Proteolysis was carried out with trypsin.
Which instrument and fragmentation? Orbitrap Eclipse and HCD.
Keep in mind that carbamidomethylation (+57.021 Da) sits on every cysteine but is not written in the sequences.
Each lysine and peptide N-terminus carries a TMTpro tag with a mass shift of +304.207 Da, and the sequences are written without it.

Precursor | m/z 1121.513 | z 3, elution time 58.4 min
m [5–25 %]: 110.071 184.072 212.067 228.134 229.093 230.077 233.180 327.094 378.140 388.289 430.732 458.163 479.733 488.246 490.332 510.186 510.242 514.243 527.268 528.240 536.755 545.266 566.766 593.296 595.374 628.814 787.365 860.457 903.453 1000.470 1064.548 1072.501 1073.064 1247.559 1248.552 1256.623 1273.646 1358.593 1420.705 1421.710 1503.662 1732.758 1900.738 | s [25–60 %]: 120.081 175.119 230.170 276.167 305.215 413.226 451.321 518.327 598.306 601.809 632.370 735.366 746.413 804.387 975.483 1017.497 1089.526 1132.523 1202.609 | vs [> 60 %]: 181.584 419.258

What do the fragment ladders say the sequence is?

Neutral precursor mass: 3361.517 Da, from m/z 1121.513 at charge 3+.

In the y series, reading runs from the C-terminus and begins at water plus a proton (19.018):
y1 175.119: +156.101 = R
y2 276.167: +101.048 = T
y3 413.226: +137.059 = H
y4 527.268: +114.042 = N
y5 598.306: +71.038 = A
y6 735.366: +137.060 = H
Last y ion to whole peptide (MH+): 2627.16 = an unresolved gap

For the b series, read from the N-terminus and start from a proton (1.007):
b1 419.258: +418.251 = N with the terminal +304.21
b2 518.327: +99.069 = V
b3 632.370: +114.043 = N
b4 746.413: +114.043 = N
b5 860.457: +114.044 = N
b6 975.483: +115.026 = D
b7 1089.526: +114.043 = N
b8 1202.609: +113.083 = L/I
b9 1273.646: +71.037 = A
b10 1420.705: +147.059 = F

Given the precursor mass, the b ion at 1420.705 and the y ion at 735.366 break bonds that are 1207.46 apart: an unresolved gap

That gives NVNNNDNLAF<gap 1207.46>HANHTR; these steps do not settle the rest. Leu and Ile weigh the same, so both are written L.

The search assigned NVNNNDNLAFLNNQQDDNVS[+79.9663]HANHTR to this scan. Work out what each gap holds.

1207.46 Da is LNNQQDDNVS[+79.9663], whose residues add up to 1207.451.
Peptide mass: 3361.515 Da (calculated).

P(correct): 0.99
Peak assignments:
mz,ion
110.071,H immonium
120.081,F immonium
175.119,y(1)
228.134,NL internal
229.093,NN internal
230.077,ND internal
276.167,y(2)
305.215,intact tag
413.226,y(3)
419.258,b(1)
458.163,NNND internal
490.332,a(2)
510.242,y(4)-17
518.327,b(2)
527.268,y(4)
566.766,y(10)-98^2
598.306,y(5)
632.370,b(3)
735.366,y(6)
746.413,b(4)
804.387,y(7)-98
860.457,b(5)
903.453,y(8)-98
975.483,b(6)
1017.497,y(9)-98
1072.501,b(7)-17
1089.526,b(7)
1132.523,y(10)-98
1202.609,b(8)
1247.559,y(11)-98
1248.552,y(11)-98 isotope
1256.623,b(9)-17
1273.646,b(9)
1420.705,b(10)
1421.710,b(10) isotope
1503.662,y(13)-98